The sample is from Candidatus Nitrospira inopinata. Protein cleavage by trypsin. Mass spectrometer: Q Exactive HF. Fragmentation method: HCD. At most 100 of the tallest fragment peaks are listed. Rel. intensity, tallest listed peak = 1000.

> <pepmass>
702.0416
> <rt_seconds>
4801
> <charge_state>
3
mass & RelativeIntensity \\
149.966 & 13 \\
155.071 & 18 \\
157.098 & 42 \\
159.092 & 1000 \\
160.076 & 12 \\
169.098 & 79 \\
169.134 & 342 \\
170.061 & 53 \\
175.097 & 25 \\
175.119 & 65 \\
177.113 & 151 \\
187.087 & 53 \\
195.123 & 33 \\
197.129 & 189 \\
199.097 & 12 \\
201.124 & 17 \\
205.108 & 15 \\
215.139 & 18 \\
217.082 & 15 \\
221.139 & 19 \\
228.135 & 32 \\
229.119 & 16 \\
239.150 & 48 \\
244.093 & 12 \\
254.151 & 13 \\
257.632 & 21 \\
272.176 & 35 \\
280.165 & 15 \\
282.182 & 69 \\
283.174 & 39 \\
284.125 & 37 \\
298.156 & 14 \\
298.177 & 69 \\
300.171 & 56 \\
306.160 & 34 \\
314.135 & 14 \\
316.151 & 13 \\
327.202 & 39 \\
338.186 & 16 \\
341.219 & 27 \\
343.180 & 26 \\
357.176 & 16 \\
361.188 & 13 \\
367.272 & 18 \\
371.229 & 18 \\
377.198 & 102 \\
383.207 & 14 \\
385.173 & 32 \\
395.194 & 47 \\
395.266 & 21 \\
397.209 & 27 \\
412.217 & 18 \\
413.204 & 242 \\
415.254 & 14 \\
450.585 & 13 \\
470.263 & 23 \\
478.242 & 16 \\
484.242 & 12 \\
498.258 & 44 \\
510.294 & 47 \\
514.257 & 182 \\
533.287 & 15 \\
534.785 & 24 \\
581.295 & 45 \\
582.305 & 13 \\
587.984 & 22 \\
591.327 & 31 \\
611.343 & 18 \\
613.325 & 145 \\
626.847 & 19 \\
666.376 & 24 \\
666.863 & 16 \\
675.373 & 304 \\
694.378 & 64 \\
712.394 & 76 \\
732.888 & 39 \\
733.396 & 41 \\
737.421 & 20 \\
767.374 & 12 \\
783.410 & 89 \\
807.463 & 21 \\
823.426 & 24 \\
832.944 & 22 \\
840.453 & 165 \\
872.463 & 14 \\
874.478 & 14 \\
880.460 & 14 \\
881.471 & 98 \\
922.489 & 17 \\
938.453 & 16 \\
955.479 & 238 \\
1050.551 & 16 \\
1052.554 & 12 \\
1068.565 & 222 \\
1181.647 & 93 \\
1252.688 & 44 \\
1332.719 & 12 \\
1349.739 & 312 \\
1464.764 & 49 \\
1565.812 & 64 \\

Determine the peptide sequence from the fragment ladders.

Taking the precursor at m/z 702.0416 with its charge of 3+, we get a neutral mass of 2103.103 Da.

y ions: C-terminus first, starting mass water plus a proton (19.018):
y1 175.119: +156.101 = R
y2 306.160: +131.041 = M
y3 377.198: +71.038 = A
y4 514.257: +137.059 = H
y5 613.325: +99.068 = V
y6 712.394: +99.069 = V
y7 840.453: +128.059 = Q
y8 955.479: +115.026 = D
y9 1068.565: +113.086 = L/I
y10 1181.647: +113.082 = L/I
y11 1252.688: +71.041 = A
y12 1349.739: +97.051 = P
y13 1464.764: +115.025 = D
y14 1565.812: +101.048 = T
The last y ion falls 538.30 short of MH+, which corresponds to a gap that this step does not resolve

b-ion series, N-terminus onward, starting at 1.007 (a proton):
b(n) 157.098: +156.091 = a gap, perhaps R, or G + V
b(n) 343.180: +186.082 = W

The complement of y 1565.812 lies 196.13 from b 343.180: a gap, perhaps P + V

What the steps support is [156.091 Da]W[196.13 Da]TDPALLDQVVHAMR; they leave the rest open. L = Leu or Ile.

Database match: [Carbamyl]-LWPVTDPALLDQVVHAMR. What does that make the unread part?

- [Carbamyl]-L: calculated 156.090, observed 156.091
- PV: calculated 196.121, observed 196.13
The peptide's calculated mass is 2103.094 Da.

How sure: 0.90
Annotated peaks:
175.119,y1
306.160,y2
377.198,y3
514.257,y4
257.632,y4++
613.325,y5
712.394,y6
840.453,y7
955.479,y8
478.242,y8++
1068.565,y9
534.785,y9++
1181.647,y10
591.327,y10++
1252.688,y11
626.847,y11++
1349.739,y12
675.373,y12++
1464.764,y13
732.888,y13++
1565.812,y14
783.410,y14++
832.944,y15++
881.471,y16++
587.984,y16+++
157.098,b1
343.180,b2
823.426,y7-NH3
412.217,y7-NH3++
938.453,y8-NH3
1050.551,y9-H2O
1332.719,y12-NH3
666.863,y12-NH3++
872.463,y16-H2O++
1052.554,precursor++
169.098,internal PA
169.134,internal PV-CO
197.129,internal PV
201.124,internal VT
217.082,internal TD
228.135,internal QV
229.119,internal LD
244.093,internal DQ
280.165,internal PVT-H2O
282.182,internal PAL
284.125,internal DPA
298.177,internal PVT
314.135,internal TDP
316.151,internal VTD
327.202,internal QVV
357.176,internal LDQ
383.207,internal WPV
385.173,internal TDPA
395.266,internal PALL
397.209,internal DPAL
413.204,internal PVTD
470.263,internal LLDQ
510.294,internal PALLD
581.295,internal PVTDPA
159.092,imm. W